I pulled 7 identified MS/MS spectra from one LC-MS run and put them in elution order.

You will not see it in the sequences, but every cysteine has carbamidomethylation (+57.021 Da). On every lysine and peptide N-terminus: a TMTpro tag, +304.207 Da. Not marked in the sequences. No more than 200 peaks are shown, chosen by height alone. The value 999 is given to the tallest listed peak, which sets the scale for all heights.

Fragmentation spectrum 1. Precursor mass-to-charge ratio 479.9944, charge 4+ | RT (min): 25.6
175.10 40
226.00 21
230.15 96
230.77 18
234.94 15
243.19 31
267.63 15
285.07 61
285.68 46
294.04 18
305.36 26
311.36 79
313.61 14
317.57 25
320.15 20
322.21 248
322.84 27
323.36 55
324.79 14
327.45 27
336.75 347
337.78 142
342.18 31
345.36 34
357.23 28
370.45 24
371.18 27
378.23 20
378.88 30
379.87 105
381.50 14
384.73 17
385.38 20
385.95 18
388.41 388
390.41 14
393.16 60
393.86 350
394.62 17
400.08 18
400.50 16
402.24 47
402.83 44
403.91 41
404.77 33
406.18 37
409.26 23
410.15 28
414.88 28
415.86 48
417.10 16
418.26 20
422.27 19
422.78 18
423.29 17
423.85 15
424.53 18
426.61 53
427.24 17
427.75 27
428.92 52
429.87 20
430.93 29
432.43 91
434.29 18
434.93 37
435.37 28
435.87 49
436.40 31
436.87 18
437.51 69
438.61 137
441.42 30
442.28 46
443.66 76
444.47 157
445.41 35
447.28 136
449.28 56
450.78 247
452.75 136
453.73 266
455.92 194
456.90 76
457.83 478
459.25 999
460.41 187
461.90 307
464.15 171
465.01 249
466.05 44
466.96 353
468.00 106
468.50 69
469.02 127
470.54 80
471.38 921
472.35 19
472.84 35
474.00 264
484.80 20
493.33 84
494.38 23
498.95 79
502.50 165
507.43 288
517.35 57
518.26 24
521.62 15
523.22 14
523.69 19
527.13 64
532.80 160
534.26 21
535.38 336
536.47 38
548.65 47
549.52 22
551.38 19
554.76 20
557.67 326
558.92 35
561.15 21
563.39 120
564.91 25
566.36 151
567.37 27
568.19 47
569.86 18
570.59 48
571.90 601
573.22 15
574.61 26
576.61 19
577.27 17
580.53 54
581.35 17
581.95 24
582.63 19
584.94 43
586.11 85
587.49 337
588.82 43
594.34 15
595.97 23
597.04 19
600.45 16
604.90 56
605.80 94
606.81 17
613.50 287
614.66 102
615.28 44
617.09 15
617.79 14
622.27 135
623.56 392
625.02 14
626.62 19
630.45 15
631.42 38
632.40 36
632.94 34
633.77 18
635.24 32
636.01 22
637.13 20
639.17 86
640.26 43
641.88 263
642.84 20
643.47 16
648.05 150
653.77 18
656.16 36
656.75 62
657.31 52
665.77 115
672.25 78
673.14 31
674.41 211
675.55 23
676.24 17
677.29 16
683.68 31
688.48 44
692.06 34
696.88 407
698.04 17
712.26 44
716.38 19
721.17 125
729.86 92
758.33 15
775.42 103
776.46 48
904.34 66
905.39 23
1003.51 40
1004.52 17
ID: TEHNQVETSQHFR (confidence 99%)
Intensity explained: 41%
Bond coverage: 11 of 12
Source protein: Isoform Epsilon of Lamina-associated polypeptide 2, isoforms beta/delta/epsilon/gamma (Tmpo, Q61029-3)
Protein positions: 216-228
Ions assigned: 459.25 y3, 571.90 b7^2, 457.83 b5^2, 623.56 y10^2, 388.41 y6^2, 393.86 b4^2, 336.75 b3^2, 587.49 y4, 535.38 b2, 461.90 y11^3, 507.43 b6^2 or a2, 613.50 b8-H2O^2, 322.21 y2, 674.41 y5, 460.41 y3+i, 502.50 y8^2, 566.36 y9^2, 452.75 y7^2, 622.27 b8^2, 665.77 b9^2, 775.42 y6, 230.15 y3^2, 729.86 b10^2, 493.33 y8-H2O^2, 776.46 y6+i, 175.10 y1, 1003.51 y8, 536.47 b2+i, 675.55 y5+i, 1004.52 y8+i

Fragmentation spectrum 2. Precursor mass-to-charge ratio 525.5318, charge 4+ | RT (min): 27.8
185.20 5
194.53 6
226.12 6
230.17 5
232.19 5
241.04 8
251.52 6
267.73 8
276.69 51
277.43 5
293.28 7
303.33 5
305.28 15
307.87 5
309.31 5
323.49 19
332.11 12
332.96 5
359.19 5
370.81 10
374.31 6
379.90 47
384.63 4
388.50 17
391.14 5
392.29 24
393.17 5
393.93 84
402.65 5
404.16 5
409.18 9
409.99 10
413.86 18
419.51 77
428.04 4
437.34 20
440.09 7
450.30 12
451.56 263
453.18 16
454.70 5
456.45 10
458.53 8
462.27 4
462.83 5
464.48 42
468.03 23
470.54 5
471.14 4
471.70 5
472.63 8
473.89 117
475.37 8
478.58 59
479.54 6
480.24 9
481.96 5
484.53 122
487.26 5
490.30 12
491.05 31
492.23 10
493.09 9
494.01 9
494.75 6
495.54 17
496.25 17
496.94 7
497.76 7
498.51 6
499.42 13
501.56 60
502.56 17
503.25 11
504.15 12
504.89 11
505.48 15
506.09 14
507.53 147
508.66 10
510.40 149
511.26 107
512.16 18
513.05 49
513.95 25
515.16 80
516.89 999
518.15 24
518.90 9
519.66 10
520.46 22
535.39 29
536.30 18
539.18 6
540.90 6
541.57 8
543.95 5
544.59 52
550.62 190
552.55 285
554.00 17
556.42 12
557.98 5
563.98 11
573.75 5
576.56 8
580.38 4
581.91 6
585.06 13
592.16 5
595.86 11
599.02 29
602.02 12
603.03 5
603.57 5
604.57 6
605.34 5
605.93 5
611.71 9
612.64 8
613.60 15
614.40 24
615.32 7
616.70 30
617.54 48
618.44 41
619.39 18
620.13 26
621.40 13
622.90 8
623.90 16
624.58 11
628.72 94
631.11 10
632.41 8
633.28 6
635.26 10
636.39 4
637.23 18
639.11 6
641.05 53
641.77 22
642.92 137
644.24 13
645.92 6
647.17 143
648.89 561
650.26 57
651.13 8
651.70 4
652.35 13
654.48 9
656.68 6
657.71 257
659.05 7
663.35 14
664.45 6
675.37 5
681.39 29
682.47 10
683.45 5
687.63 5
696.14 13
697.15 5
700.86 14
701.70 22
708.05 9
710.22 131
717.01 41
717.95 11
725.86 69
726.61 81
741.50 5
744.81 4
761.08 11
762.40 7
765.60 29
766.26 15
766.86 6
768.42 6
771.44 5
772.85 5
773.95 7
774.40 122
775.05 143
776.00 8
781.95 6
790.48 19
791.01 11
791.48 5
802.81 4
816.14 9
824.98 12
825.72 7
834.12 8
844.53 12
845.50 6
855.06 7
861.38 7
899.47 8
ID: SQEHSRPEYETK (confidence 99%)
Intensity explained: 42%
Bond coverage: 9 of 11
Source protein: Anoctamin-2 (Ano2, Q8CFW1)
Protein positions: 481-492
Ions assigned: 516.89 b10^3, 552.55 y2, 451.56 y1, 657.71 y8^2, 550.62 b11^3, 710.22 b9^2, 774.40 b10^2, 484.53 y9^3, 473.89 b9^3, 628.72 b8^2, 393.93 b4^2, 515.16 b6^2, 392.29 b1, 520.46 b2, 393.17 b1+i

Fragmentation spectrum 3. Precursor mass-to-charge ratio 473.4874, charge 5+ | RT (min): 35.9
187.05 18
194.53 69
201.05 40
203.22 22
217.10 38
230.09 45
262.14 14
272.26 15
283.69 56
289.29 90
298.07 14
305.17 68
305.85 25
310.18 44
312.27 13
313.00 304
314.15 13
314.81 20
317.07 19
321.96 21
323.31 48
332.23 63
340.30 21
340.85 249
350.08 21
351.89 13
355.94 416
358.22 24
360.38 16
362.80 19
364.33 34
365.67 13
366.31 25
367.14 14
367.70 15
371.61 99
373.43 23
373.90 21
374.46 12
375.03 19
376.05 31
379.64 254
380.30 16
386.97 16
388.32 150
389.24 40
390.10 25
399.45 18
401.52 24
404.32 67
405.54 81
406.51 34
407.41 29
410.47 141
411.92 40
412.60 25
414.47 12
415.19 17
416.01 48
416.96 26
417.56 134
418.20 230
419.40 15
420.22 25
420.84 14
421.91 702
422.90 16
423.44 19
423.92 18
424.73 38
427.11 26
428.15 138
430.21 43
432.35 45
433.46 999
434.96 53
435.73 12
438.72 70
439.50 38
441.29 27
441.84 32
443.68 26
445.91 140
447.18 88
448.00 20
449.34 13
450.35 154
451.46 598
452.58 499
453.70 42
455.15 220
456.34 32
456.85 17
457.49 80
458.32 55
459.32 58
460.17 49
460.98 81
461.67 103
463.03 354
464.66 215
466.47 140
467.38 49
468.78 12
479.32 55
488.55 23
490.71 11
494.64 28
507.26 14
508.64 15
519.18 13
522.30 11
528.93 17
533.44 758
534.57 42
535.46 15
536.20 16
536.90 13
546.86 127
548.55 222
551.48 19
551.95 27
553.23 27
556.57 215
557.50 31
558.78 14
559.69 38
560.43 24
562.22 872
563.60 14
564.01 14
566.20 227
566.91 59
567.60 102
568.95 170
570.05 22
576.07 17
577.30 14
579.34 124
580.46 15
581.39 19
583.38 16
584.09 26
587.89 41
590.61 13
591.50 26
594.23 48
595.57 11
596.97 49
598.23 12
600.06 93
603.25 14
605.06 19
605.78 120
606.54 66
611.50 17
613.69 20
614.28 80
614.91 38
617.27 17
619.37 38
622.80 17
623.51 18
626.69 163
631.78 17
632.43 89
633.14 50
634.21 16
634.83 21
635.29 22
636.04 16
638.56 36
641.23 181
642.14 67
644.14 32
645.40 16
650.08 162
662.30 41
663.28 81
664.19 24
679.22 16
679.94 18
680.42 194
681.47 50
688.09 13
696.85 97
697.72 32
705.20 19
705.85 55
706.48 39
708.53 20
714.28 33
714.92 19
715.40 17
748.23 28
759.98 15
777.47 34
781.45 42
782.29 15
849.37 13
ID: QKAEADKNDK (confidence 99%)
Intensity explained: 21%
Bond coverage: 5 of 9
Ions assigned: 562.22 b7^3, 533.44 b4^2, 451.46 y1, 340.85 y3^2, 680.42 y3, 568.95 b5^2, 626.69 b6^2, 650.08 y6^2, 681.47 y3+i

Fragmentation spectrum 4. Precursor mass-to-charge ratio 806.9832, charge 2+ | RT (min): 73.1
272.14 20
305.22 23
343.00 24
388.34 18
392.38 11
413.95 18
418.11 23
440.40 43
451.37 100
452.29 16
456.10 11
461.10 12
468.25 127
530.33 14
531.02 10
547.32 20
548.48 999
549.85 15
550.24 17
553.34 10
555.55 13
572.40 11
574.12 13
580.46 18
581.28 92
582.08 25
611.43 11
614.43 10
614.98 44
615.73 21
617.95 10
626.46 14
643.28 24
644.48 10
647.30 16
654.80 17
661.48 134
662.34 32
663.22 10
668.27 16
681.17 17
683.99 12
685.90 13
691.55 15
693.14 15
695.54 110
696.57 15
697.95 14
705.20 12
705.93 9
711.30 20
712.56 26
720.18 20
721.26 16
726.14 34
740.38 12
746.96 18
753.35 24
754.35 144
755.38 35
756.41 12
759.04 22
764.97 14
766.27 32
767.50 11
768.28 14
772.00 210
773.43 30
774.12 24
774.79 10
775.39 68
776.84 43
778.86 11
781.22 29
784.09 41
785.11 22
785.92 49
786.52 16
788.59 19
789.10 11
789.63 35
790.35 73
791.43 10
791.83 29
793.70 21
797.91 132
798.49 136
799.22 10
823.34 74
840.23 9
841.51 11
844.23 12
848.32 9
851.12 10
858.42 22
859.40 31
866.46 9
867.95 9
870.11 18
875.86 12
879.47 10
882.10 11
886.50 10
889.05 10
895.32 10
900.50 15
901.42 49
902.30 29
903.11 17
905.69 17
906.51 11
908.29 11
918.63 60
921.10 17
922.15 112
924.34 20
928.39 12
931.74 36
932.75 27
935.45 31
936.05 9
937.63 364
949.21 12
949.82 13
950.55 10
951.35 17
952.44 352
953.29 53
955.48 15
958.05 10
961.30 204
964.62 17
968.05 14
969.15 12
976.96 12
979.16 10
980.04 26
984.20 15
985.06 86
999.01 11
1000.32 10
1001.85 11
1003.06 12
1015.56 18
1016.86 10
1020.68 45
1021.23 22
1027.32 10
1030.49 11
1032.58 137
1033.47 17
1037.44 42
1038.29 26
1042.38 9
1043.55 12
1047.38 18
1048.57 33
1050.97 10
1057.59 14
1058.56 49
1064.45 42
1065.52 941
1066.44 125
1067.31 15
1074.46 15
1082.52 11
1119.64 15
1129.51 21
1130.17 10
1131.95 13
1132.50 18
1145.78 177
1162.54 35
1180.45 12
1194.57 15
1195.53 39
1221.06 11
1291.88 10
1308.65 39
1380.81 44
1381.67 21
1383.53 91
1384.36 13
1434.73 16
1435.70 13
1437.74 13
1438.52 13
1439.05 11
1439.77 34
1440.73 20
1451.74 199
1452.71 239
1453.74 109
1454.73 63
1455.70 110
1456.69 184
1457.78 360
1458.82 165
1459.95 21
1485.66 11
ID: YLNQELPK (confidence 99%)
Intensity explained: 40%
Bond coverage: 7 of 7
Source protein: Prominin-1 (Prom1, O54990)
Protein positions: 420-427
Ions assigned: 548.48 y2, 1065.52 b6, 952.44 b5, 1145.78 y7, 1032.58 y6, 661.48 y3, 797.91 precursor-H2O^2, 468.25 b1, 1066.44 b6+i, 695.54 b3, 451.37 y1, 581.28 b2, 823.34 b4, 918.63 y5, 953.29 b5+i, 440.40 a1, 1162.54 b7, 1048.57 b6-NH3, 662.34 y3+i, 935.45 b5-NH3, 773.43 y4-NH3, 582.08 b2+i, 1033.47 y6+i, 452.29 y1+i, 696.57 b3+i

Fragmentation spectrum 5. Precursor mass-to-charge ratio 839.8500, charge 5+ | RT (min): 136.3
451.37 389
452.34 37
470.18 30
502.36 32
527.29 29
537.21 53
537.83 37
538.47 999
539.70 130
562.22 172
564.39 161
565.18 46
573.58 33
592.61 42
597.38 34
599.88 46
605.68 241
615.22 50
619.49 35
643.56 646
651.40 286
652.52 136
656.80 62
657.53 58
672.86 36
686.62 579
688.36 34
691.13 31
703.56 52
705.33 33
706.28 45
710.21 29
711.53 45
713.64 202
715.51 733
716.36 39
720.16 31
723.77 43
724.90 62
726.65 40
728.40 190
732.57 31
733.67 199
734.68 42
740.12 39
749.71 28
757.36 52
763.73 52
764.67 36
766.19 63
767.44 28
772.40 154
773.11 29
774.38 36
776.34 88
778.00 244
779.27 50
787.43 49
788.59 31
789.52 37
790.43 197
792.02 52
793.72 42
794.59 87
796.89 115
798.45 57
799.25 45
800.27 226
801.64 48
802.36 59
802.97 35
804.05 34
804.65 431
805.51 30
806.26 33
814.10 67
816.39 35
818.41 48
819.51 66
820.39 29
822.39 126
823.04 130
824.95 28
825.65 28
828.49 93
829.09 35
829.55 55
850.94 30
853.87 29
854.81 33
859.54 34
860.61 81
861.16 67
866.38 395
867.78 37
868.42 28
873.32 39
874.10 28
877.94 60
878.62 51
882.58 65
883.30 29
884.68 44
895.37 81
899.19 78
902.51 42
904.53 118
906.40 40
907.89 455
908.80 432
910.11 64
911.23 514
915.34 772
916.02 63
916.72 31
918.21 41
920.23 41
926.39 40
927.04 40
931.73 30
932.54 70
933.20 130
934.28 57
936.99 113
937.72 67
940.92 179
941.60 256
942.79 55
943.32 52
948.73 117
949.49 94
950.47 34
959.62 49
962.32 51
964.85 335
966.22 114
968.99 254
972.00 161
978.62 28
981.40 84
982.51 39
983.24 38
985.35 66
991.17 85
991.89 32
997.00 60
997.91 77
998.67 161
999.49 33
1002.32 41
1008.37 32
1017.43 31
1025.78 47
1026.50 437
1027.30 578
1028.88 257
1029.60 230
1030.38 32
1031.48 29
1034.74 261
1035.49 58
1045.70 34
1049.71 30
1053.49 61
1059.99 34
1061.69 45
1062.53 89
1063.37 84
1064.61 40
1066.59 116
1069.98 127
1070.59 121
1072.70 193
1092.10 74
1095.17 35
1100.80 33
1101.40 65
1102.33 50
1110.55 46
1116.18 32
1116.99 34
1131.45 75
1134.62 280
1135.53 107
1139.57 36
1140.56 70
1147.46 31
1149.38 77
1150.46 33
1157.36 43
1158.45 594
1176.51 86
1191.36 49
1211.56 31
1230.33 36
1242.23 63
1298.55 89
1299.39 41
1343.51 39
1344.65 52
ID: KTTDEELEEMLESGNPAIFTSGIIDSQISK (confidence 99%)
Intensity explained: 26%
Bond coverage: 13 of 29
Source protein: Syntaxin-3 (Stx3, Q64704)
Protein positions: 159-188
Ions assigned: 538.47 y2, 1158.45 b15^2, 907.89 b10^2, 1026.50 y17^2, 866.38 y5, 451.37 y1, 964.85 b11^2, 651.40 y3, 1134.62 y19^2, 778.00 b8^2, 713.64 b7^2, 1072.70 b13^2, 940.92 y15^2, 652.52 y3+i, 1069.98 y18^2, 1298.55 b18^2, 981.40 y6, 982.51 y6+i, 452.34 y1+i

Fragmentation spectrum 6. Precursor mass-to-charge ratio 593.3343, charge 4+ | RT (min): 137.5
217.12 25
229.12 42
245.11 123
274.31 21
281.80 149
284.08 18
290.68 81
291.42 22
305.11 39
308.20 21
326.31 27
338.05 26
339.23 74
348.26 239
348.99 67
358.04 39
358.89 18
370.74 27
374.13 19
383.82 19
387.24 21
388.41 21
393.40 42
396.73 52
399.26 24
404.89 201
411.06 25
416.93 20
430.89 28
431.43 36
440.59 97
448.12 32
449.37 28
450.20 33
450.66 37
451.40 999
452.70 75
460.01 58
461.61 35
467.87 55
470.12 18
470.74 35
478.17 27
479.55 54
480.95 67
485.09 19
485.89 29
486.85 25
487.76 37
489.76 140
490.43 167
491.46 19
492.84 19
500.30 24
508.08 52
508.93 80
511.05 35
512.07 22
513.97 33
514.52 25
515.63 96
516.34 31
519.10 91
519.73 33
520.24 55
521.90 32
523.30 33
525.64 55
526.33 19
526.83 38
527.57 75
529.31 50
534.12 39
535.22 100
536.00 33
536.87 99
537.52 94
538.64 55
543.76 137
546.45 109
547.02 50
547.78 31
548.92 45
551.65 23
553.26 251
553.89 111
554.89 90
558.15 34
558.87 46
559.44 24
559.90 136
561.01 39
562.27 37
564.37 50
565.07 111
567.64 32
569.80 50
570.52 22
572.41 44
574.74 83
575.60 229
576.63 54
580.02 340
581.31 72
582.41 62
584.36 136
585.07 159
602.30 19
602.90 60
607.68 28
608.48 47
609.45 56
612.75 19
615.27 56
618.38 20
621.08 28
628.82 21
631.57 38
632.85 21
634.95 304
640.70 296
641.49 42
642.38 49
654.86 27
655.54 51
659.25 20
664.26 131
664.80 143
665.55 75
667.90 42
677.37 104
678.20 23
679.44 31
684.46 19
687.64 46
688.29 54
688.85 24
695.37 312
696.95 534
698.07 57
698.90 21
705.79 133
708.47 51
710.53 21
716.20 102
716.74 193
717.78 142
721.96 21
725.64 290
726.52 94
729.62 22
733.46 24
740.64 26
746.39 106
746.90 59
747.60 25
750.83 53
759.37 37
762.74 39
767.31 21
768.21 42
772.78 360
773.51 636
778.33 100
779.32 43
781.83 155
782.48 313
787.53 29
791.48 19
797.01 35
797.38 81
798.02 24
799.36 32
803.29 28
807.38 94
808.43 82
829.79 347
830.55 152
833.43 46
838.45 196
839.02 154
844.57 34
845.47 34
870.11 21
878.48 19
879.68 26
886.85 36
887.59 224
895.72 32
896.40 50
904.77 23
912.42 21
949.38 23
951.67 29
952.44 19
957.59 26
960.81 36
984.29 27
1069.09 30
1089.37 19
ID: YFYTGTEILGLIDEK (confidence 99%)
Intensity explained: 32%
Bond coverage: 9 of 14
Source protein: Spectrin beta chain, erythrocytic (Sptb, P15508)
Protein positions: 1793-1807
Ions assigned: 451.40 y1, 696.95 b9^2, 772.78 b11-H2O^2, 829.79 b12-H2O^2, 580.02 y2, 695.37 y3, 640.70 b8^2, 725.64 b10^2, 348.26 y3^2, 404.89 y4^2, 838.45 b12^2, 781.83 b11^2, 489.76 y6^2, 546.45 y7^2, 746.39 y11^2, 677.37 y3-H2O, 778.33 b3, 290.68 y2^2, 797.38 y12^2, 779.32 b3+i, 678.20 y3-H2O+i

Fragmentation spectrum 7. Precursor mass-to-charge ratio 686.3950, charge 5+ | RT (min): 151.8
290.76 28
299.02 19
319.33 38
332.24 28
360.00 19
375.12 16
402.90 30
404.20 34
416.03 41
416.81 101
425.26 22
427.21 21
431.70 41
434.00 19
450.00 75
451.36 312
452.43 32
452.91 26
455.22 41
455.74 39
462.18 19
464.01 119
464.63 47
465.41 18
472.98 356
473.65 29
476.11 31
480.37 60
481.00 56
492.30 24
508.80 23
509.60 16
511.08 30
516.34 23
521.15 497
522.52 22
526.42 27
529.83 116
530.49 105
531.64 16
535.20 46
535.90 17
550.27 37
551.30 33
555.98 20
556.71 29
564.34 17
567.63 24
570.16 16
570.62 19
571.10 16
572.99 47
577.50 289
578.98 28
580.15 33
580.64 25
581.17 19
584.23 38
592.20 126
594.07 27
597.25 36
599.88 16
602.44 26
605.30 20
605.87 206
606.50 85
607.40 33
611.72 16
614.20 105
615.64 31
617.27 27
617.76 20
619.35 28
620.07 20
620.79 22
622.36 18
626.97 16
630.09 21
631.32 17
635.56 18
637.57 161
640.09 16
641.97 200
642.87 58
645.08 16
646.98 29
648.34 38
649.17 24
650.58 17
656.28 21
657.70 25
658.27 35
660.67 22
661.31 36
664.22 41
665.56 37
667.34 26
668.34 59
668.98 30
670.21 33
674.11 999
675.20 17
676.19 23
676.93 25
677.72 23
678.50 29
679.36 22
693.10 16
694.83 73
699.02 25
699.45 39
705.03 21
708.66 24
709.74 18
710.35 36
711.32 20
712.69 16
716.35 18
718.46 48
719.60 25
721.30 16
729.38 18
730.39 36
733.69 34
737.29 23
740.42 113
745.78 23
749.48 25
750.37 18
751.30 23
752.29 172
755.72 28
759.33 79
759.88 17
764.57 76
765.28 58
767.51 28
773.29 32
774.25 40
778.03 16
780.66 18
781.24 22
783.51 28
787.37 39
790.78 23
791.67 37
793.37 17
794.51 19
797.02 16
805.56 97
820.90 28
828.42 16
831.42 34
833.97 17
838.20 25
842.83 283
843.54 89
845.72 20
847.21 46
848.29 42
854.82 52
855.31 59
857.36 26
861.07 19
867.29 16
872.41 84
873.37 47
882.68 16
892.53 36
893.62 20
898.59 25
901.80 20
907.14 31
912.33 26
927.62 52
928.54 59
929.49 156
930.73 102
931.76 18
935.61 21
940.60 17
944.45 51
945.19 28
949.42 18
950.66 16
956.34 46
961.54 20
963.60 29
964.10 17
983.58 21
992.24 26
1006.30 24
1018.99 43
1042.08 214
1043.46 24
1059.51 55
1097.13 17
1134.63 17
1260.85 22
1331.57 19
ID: VPLPSEILGPVDQYLGVPYAAPPIGEK (confidence 90%)
Intensity explained: 32%
Bond coverage: 8 of 26
Ions assigned: 674.11 y10^2, 521.15 b7^2, 472.98 y6^2, 451.36 y1, 577.50 b8^2, 1042.08 b17^2, 605.87 b9^2, 752.29 y12^2, 637.57 y3, 452.43 y1+i

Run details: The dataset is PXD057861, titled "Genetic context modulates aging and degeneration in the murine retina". The sample under study is from Mus musculus. Conditions of this sample: material: retina; mixed conditions: nine mouse strains at 4, 12 and 18 months, both sexes, plus pooled carrier channel. Digestion protease: trypsin. Instrument and fragmentation method: Orbitrap Eclipse, CID. Fragment tolerance: 0.5 m/z.